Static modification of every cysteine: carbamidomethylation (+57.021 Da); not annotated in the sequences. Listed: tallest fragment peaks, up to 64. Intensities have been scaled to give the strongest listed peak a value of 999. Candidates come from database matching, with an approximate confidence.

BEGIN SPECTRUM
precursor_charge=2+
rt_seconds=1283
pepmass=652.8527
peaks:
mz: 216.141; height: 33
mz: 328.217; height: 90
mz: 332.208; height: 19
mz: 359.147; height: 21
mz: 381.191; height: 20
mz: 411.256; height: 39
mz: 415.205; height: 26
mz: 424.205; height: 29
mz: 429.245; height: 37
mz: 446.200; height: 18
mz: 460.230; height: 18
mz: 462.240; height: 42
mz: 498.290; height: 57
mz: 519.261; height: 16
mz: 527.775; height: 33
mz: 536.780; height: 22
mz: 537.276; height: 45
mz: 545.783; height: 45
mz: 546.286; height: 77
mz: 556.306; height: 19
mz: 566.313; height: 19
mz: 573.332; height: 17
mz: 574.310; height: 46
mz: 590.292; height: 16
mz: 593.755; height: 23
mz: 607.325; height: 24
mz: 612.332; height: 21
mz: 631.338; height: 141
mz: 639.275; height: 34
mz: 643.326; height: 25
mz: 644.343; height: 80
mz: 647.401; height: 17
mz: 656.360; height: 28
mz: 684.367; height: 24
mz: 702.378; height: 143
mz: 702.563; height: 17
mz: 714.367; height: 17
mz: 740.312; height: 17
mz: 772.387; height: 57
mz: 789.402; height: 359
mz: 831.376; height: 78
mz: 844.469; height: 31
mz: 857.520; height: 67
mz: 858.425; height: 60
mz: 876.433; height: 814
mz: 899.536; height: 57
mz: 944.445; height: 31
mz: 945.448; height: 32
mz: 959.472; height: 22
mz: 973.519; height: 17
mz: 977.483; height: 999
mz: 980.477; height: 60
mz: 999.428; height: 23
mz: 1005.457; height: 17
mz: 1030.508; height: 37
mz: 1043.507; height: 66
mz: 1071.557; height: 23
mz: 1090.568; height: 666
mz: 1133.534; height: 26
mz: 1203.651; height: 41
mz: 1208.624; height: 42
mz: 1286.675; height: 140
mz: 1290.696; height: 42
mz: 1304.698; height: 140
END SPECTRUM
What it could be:
  TLLTSSAGLENAK, almost certain, 99%
Calculated mass: 1303.6983 Da
Cleavages seen: 10 of 12
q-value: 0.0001
Protein match: Sidoreflexin (PDIGIT_LOCUS9453, A0A9W4UI08)
Protein's organism: Periconia digitata
Neutral mass: 1303.691 Da
Matched peaks:
b3: 328.22
b4-H2O: 411.26
b5-H2O: 498.29
y11-H2O(2+): 536.78
y11-NH3(2+): 537.28
y11(2+): 545.78
y5-H2O: 556.31
y5: 574.31
y6: 631.34
precursor-NH3(2+): 644.34
b7-H2O: 656.36
y7-H2O: 684.37
y7: 702.38
y8-NH3: 772.39
y8: 789.40
b9: 844.47
y9-H2O: 858.43
y9: 876.43
y10-H2O: 959.47
b10: 973.52
y10: 977.48
y11: 1090.57
y12: 1203.65
precursor: 1304.70

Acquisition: Sampled organism(s): Periconia digitata. Sample details: strain: Y3 (CNCM I-4278); material: mycelium. Proteins were proteolysed with trypsin. Mass spectrometer used: timsTOF Pro.